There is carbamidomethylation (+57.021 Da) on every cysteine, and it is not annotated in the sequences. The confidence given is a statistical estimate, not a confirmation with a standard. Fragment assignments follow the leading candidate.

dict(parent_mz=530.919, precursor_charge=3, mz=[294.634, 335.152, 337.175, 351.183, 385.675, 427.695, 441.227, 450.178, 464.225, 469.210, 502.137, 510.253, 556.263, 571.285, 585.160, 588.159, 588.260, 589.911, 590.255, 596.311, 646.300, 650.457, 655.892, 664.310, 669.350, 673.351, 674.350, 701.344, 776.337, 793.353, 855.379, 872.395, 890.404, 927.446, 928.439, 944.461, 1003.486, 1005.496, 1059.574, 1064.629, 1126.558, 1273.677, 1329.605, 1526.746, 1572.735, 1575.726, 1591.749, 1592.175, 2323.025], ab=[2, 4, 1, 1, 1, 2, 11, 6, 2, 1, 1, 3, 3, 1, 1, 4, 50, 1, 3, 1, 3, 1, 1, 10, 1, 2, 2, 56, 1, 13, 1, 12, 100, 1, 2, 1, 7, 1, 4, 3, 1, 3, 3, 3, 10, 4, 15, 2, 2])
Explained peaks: y2 335.152, y3 450.178, y4 664.310, y5 793.353, y6 890.404, y7 1003.486, b4 441.227, b5 588.260, b5++ 294.634, b6 701.344, b8 927.446, b8++ 464.225, b9++ 571.285, y4-H2O 646.300, y5-NH3 776.337, y6-H2O 872.395, a6 673.351, int. PEK(hib)D 556.263
Proposed peptide: HFVGM(ox)LPEK(hib)DCR (prob. 0.90)
Mods: oxidation on M5 and hydroxyisobutyrylation on K9
Monoisotopic mass: 1589.7330 Da
Intensity explained: 77%
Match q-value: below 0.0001

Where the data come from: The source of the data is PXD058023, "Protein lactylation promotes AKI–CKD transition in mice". The sample was prepared from Mus musculus. The sample: material: kidney. The protease here was trypsin. What were the spectra measured on? timsTOF Pro. Processing: isotope clusters collapsed and converted to charge 1; other peaks left as measured.